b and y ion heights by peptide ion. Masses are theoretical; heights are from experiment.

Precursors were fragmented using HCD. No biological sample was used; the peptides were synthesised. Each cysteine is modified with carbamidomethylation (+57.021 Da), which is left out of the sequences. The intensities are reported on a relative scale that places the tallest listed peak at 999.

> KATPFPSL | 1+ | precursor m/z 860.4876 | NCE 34
132.102 2 y(1)
200.139 49 b(2)
219.134 48 y(2)
301.187 92 b(3)
316.187 999 y(3)
398.240 21 b(4)
463.255 113 y(4)
545.308 144 b(5)
560.308 190 y(5)
642.361 8 b(6)
661.356 59 y(6)
729.393 42 b(7)
732.393 3 y(7)

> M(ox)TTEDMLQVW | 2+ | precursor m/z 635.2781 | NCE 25
205.097 999 y(1)
304.166 338 y(2)
725.248 149 b(6)
838.332 117 b(7)
966.391 328 b(8)

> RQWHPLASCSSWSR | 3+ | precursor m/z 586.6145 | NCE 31
175.119 80 y(1)
262.151 26 y(2)
304.656 249 b(4)^2
353.183 132 b(5)^2
391.666 25 y(6)^2
409.725 222 b(6)^2
435.182 9 y(7)^2
445.243 133 b(7)^2
448.230 26 y(3)
471.246 55 b(3)
488.759 44 b(8)^2
527.243 22 y(9)^2
535.262 61 y(4)
568.775 21 b(9)^2
575.769 283 y(10)^2
608.305 999 b(4)
612.291 19 b(10)^2
622.294 143 y(5)
655.807 12 b(11)^2
782.325 148 y(6)
792.362 31 b(13)^2
801.368 13 y(13)^2
818.442 13 b(6)
869.357 330 y(7)
889.479 16 b(7)
940.394 579 y(8)
976.511 8 b(8)
1053.478 134 y(9)
1150.531 115 y(10)

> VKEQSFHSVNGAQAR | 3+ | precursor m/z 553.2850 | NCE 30
175.119 40 y(1)
228.171 125 b(2)
246.156 25 y(2)
308.662 4 y(6)^2
357.213 58 b(3)
374.215 32 y(3)
428.719 114 b(7)^2
445.252 32 y(4)
470.241 126 y(9)^2
472.235 157 b(8)^2
502.273 147 y(5)
521.769 46 b(9)^2
543.776 71 y(10)^2
578.791 65 b(10)^2
587.292 137 y(11)^2
607.302 8 b(11)^2
616.316 445 y(6)
642.820 181 b(12)^2
651.321 139 y(12)^2
706.849 427 b(13)^2
715.385 181 y(7)
715.842 999 y(13)^2
719.372 42 b(6)
779.890 206 y(14)^2
802.417 337 y(8)
856.431 19 b(7)
939.476 84 y(9)
943.463 14 b(8)
1086.544 16 y(10)
1173.576 20 y(11)

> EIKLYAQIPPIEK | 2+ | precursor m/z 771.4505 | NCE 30
147.113 66 y(1)
243.134 33 b(2)
276.155 90 y(2)
371.229 61 b(3)
389.239 25 y(3)
484.313 169 b(4)
486.292 84 y(4)
577.334 15 b(10)^2
583.345 999 y(5)
647.376 55 b(5)
650.387 235 y(11)^2
696.429 102 y(6)
706.929 37 y(12)^2
718.413 35 b(6)
824.488 63 y(7)
846.472 32 b(7)
895.525 194 y(8)
959.556 79 b(8)
1058.588 305 y(9)
1153.662 17 b(10)
1171.672 168 y(10)
1266.746 7 b(11)
1299.767 29 y(11)
1395.788 13 b(12)

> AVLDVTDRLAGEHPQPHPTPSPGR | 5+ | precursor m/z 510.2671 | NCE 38
165.100 7 y(3)^2
171.113 453 b(2)
175.119 73 y(1)
232.140 7 y(2)
257.143 152 y(5)^2
284.197 9 b(3)
307.666 20 y(6)^2
329.193 171 y(3)
356.193 54 y(7)^2
390.872 8 y(11)^3
416.225 92 y(4)
424.722 32 y(8)^2
436.558 5 y(12)^3
473.249 102 y(9)^2
513.278 999 y(5)
537.278 12 y(10)^2
567.297 8 b(16)^3
585.804 98 y(11)^2
611.987 7 y(17)^3
614.326 106 y(6)
645.334 13 b(18)^3
650.329 11 y(18)^3
654.334 20 y(12)^2
684.012 32 y(19)^3
711.368 436 b(20)^3
711.378 436 y(7)
717.035 50 y(20)^3
747.366 11 y(14)^2
755.377 114 y(21)^3
782.884 8 y(15)^2
848.437 29 y(8)
945.490 134 y(9)
1073.549 8 y(10)
1170.601 17 y(11)

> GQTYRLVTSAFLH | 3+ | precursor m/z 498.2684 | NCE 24
156.077 171 y(1)
186.087 272 b(2)
269.161 61 y(2)
287.135 35 b(3)
287.653 31 y(5)^2
338.177 64 y(6)^2
360.195 59 b(6)^2
409.730 55 b(7)^2
416.229 42 y(3)
460.253 31 b(8)^2
487.266 165 y(4)
574.298 178 y(5)
603.835 183 y(10)^2
606.299 36 b(5)
654.359 999 y(11)^2
675.346 371 y(6)
719.383 102 b(6)
818.452 65 b(7)

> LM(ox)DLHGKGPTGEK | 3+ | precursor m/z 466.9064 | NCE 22
147.113 54 y(1)
261.127 70 b(2)
266.142 17 y(5)^2
294.653 14 y(6)^2
313.652 43 b(5)^2
342.163 19 b(6)^2
376.154 102 b(3)
387.211 93 y(8)^2
406.210 96 b(7)^2
434.225 47 y(4)
434.721 33 b(8)^2
455.741 111 y(9)^2
489.238 15 b(4)
512.283 162 y(10)^2
531.277 23 y(5)
569.796 999 y(11)^2
588.299 111 y(6)
626.297 41 b(5)
626.803 162 b(12)^2
643.314 776 y(12)^2
716.394 17 y(7)
773.415 31 y(8)

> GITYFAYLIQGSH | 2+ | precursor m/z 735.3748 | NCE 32
156.077 534 y(1)
171.113 351 b(2)
243.109 197 y(2)
272.160 701 b(3)
300.130 735 y(3)
428.189 598 y(4)
435.224 84 b(4)
541.273 932 y(5)
654.357 689 y(6)
817.420 855 y(7)
888.457 999 y(8)
1035.526 719 y(9)
1198.589 206 y(10)

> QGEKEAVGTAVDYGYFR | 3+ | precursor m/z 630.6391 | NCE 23
175.119 86 y(1)
322.187 55 y(2)
353.171 56 y(5)^2
450.725 153 b(9)^2
460.219 63 y(7)^2
485.251 110 y(3)
486.243 368 b(10)^2
535.777 85 b(11)^2
542.272 509 y(4)
574.772 35 y(10)^2
593.291 162 b(12)^2
624.306 27 y(11)^2
643.305 68 b(6)
674.823 34 b(13)^2
703.333 65 b(14)^2
705.336 530 y(5)
742.373 156 b(7)
788.394 38 y(14)^2
799.394 127 b(8)
820.362 999 y(6)
881.426 68 y(16)^2
919.431 461 y(7)
971.479 151 b(10)
990.468 161 y(8)
1148.537 36 y(10)

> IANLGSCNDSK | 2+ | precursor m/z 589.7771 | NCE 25
147.113 20 y(1)
185.128 285 b(2)
234.145 87 y(2)
299.171 559 b(3)
349.172 17 y(3)
355.642 1 y(6)^2
412.255 151 b(4)
440.695 36 y(8)^2
463.215 27 y(4)
469.277 33 b(5)
497.717 218 y(9)^2
533.235 74 y(10)^2
556.309 7 b(6)
623.245 68 y(5)
710.277 165 y(6)
716.340 3 b(7)
767.299 999 y(7)
830.383 3 b(8)
880.383 199 y(8)
945.409 21 b(9)
994.426 319 y(9)
1032.442 5 b(10)
1065.463 131 y(10)